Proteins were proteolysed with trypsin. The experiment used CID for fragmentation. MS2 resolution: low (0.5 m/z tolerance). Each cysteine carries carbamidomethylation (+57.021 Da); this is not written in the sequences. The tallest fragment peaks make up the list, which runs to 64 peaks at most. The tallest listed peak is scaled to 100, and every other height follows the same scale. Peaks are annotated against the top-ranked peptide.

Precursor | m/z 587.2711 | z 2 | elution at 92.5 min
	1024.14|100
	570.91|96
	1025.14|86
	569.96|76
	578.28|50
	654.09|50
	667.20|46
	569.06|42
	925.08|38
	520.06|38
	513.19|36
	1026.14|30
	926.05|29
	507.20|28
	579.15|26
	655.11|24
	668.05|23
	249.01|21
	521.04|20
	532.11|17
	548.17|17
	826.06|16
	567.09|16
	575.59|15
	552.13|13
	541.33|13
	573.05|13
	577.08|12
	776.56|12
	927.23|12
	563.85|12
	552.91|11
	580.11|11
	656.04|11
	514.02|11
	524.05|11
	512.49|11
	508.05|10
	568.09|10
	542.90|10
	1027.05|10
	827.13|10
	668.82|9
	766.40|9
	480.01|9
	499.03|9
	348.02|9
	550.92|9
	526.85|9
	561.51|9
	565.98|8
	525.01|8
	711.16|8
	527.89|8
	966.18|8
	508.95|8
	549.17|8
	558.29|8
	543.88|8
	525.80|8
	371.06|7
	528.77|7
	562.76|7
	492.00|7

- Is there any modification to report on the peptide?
  No, none to report.

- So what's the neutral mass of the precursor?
  1172.528 Da, the result of (m/z minus 1.00728) times 2.

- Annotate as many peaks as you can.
  249.01 (y2); 520.06 (y5); 667.20 (y6); 507.20 (b4); 654.09 (b5); 711.16 (b6); 826.06 (b7); 925.08 (b8); 1024.14 (b9); 348.02 (y3 or a3); 578.28 (precursor-H2O 2+); 508.05 (b4 iso1); 655.11 (b5 iso1); 668.05 (y6 iso1); 827.13 (b7 iso1); 926.05 (b8 iso1)

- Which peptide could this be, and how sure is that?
  FLDMFGDVVM (confidence 99%)

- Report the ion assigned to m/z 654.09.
  Peak at m/z 654.09, assigned b5: the first 5 residues (FLDMF), charge 1+.

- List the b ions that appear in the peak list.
  b4, b5, b6, b7, b8 and b9.

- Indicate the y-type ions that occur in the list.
  y2, y5 and y6.

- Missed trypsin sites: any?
  Missed sites: 0.